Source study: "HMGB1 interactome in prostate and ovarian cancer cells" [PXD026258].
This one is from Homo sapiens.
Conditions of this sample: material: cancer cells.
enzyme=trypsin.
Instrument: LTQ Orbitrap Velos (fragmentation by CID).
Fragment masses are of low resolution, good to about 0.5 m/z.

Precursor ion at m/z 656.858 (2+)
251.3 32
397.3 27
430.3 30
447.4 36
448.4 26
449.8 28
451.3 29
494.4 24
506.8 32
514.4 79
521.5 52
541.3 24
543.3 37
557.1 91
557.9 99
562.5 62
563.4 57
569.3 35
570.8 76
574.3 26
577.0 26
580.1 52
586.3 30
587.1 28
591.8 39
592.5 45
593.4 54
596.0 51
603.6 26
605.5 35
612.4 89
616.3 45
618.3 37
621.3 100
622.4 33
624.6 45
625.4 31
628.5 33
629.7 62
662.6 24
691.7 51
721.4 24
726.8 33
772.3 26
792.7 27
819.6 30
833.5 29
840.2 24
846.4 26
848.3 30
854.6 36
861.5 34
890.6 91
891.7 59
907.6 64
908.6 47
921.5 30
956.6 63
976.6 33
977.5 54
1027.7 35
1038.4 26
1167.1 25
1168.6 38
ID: ATLHAQVADMKK
Conf.: 99%
Other possibilities: none
Modifications: none
Cleavages seen: 8 of 11
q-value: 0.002
Protein: Myosin-9 (MYH9, P35579)
Taxon: Homo sapiens
Observed mass: 1311.701 Da
Specificity: one end was not made by the enzyme
Stretches of unproven order: A1-L3
Identified fragments:
m/z 890.6: y8
m/z 514.4: y9^2
m/z 907.6: b9
m/z 891.7: y8 13C
m/z 521.5: y4
m/z 691.7: y6
m/z 908.6: b9 13C
m/z 592.5: y5
m/z 1027.7: y9
m/z 819.6: y7
m/z 792.7: b8
m/z 1038.4: b10
m/z 721.4: b7
m/z 494.4: b5